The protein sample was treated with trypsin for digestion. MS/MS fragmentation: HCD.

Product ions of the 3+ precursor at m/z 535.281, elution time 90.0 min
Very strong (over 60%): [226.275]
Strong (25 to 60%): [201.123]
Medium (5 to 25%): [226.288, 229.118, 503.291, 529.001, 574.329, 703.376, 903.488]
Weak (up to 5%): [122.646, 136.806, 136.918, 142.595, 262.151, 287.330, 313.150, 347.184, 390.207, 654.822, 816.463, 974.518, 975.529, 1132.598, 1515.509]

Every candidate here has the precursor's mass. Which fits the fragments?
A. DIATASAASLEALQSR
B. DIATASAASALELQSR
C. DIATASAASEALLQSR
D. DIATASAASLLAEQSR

DIATASAASLEALQSR, labeled A. b and y ions with a match: 10 for A, 8 for B, 8 for C and 8 for D.

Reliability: very high, 99%
Annotation:
201.123	a2
229.118	b2
262.151	y2
390.207	y3
503.291	y4
574.329	y5
703.376	y6
816.463	y7
903.488	y8
974.518	y9
975.529	y9 13C
1132.598	y11